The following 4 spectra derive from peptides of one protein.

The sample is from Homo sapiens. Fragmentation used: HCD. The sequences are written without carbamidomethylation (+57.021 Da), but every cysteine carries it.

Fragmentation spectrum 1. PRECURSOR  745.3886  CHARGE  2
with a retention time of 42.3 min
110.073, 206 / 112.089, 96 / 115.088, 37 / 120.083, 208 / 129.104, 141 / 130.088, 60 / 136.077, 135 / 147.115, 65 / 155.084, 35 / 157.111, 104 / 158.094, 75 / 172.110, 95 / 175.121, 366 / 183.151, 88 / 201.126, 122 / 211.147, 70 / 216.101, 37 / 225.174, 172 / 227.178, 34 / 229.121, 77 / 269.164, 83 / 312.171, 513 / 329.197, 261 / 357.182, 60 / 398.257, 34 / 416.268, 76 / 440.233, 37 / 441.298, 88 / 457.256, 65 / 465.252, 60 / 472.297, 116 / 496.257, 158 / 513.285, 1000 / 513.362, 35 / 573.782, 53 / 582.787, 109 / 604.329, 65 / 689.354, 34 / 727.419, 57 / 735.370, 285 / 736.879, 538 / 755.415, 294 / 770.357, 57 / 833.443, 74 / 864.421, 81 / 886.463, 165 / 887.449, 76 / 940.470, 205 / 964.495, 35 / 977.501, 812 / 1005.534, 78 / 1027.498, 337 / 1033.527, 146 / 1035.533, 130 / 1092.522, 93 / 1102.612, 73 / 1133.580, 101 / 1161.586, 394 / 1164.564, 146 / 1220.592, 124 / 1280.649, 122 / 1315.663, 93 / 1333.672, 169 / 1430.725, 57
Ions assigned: 513.285 [b4+], 977.501 [y8+], 736.879 [p-NH3++], 312.171 [y3-NH3+], 1161.586 [b9+], 175.121 [y1+], 755.415 [b6+], 735.370 [y6+], 329.197 [y3+], 120.083 [immonium F], 1333.672 [y11+], 886.463 [b7+], 496.257 [b4-NH3+], 1033.527 [b8+], 1220.592 [y10+], 201.126 [int DL-CO], 157.111 [y1-H2O+], 112.089 [immonium R-NH3], 1092.522 [y9+], 1315.663 [b11+], 864.421 [y7+], 1005.534 [a8+], 229.121 [int DL], 158.094 [y1-NH3+], 604.329 [y5+], 457.256 [y4+], 357.182 [int IQD], 727.419 [a6+], 440.233 [y4-NH3+], 155.084 [int PG], 398.257 [b3+]
Peptide: RIQDLEMFQPGR
Conf.: 0.99
Alternative assignments: none

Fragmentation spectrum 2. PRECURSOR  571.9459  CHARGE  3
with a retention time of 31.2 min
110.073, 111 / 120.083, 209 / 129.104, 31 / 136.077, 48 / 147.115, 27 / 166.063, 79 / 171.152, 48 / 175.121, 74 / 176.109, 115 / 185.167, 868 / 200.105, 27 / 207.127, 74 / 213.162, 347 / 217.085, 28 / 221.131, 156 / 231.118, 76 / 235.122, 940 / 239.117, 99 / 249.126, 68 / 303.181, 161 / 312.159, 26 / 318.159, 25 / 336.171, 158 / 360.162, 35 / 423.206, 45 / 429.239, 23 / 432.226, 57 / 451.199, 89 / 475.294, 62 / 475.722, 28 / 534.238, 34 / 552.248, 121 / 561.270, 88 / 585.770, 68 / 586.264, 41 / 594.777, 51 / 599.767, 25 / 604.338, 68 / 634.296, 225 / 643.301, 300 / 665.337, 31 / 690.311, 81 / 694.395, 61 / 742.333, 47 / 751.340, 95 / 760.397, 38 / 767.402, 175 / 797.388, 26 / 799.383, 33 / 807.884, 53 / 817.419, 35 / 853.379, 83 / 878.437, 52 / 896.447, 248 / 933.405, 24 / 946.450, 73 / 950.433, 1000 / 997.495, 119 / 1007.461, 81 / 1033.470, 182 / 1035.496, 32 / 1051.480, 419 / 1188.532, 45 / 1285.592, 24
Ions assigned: 950.433 [y7+], 235.122 [int PH], 185.167 [a2+], 1051.480 [y8+], 213.162 [b2+], 643.301 [y10++], 634.296 [y10-H2O++], 1033.470 [y8-H2O+], 303.181 [y2+], 336.171 [int PHT], 110.073 [immonium H], 239.117 [int HT], 751.340 [y12++], 451.199 [int TDPH], 561.270 [y4+], 853.379 [y6+], 690.311 [y5+], 207.127 [int PH-CO], 175.121 [y1+], 585.770 [y9-H2O++], 432.226 [y3+], 807.884 [y13++], 594.777 [y9++], 136.077 [immonium Y], 742.333 [y12-H2O++], 1188.532 [y9+], 586.264 [y9-NH3++], 475.722 [y7++], 217.085 [int TD], 318.159 [int PHT-H2O], 1285.592 [y10+], 933.405 [y7-NH3+], 429.239 [b4+]
Peptide: VLTDPHTPYEEEQR
Conf.: 0.99
Alternative assignments: none

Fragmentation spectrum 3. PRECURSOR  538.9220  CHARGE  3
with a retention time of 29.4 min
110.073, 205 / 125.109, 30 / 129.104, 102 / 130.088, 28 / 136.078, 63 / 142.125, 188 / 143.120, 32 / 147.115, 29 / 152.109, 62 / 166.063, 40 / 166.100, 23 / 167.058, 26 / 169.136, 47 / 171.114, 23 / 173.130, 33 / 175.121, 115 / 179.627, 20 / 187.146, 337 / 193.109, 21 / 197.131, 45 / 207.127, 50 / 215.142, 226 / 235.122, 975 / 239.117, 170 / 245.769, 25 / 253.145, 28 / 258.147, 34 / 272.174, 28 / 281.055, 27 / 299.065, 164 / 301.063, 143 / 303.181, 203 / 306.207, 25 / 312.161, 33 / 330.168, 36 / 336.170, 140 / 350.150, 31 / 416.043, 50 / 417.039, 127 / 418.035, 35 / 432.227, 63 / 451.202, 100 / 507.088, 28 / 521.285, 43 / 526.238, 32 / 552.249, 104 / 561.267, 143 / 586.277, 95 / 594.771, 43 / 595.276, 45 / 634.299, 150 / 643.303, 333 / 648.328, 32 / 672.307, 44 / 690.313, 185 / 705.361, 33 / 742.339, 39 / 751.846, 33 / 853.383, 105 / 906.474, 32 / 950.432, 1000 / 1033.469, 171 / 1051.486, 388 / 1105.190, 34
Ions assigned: 950.432 [y7+], 235.122 [int PH], 1051.486 [y8+], 187.146 [a2+], 643.303 [y10++], 215.142 [b2+], 110.073 [immonium H], 303.181 [y2+], 690.313 [y5+], 1033.469 [y8-H2O+], 239.117 [int HT], 634.299 [y10-H2O++], 561.267 [y4+], 336.170 [int PHT], 175.121 [y1+], 853.383 [y6+], 451.202 [int TDPH], 136.078 [immonium Y], 432.227 [y3+], 207.127 [int PH-CO], 197.131 [b2-H2O+], 595.276 [y9++ M+1], 672.307 [y5-H2O+], 594.771 [y9++], 742.339 [y12-H2O++], 330.168 [b3+], 312.161 [b3-H2O+], 526.238 [y8++], 350.150 [int DPH]
Peptide: LTDPHTPYEEEQR
Conf.: 0.99
Alternative assignments: none

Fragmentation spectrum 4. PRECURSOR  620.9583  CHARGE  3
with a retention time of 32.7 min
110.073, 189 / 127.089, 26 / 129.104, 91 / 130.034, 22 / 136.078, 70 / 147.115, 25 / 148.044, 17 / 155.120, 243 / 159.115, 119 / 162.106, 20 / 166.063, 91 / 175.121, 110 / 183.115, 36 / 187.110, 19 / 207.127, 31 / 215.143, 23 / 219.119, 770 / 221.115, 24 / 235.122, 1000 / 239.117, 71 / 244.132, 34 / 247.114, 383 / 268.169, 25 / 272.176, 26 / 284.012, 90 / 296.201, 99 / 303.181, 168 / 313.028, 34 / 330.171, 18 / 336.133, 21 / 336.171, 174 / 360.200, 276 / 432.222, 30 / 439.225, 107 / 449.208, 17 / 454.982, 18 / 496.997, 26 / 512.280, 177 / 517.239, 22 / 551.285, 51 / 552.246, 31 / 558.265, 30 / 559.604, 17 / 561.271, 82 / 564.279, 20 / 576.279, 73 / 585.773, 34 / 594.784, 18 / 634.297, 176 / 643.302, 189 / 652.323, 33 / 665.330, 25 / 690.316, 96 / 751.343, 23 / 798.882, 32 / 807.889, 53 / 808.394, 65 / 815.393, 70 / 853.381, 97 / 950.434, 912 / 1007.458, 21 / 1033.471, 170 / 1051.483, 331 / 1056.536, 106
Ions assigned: 235.122 [int PH], 950.434 [y7+], 219.119 [a2+], 247.114 [b2+], 1051.483 [y8+], 360.200 [b3+], 110.073 [immonium H], 643.302 [y10++], 512.280 [b5-CH4SO+], 634.297 [y10-H2O++], 336.171 [int PHT], 1033.471 [y8-H2O+], 303.181 [y2+], 175.121 [y1+], 296.201 [b3-CH4SO+], 853.381 [y6+], 690.316 [y5+], 561.271 [y4+], 576.279 [b5+], 239.117 [int HT], 136.078 [immonium Y], 808.394 [y13++ M+1], 807.889 [y13++], 183.115 [b2-CH4SO+], 585.773 [y9-H2O++], 798.882 [y13-H2O++], 207.127 [int PH-CO], 558.265 [b5-H2O+], 432.222 [y3+], 751.343 [y12++], 215.143 [int LT], 517.239 [y8-H2O++], 330.171 [int LTD]
Peptide: M[Oxidation]VLTDPHTPYEEEQR
Conf.: 0.99
Alternative assignments: none

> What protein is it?
Interleukin-17 receptor A (IL17RA, Q96F46).

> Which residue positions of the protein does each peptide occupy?
RIQDLEMFQPGR (535-546), MVLTDPHTPYEEEQR (773-787), VLTDPHTPYEEEQR (774-787), LTDPHTPYEEEQR (775-787).

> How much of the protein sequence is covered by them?
In residues: 27 of 866, or 3%.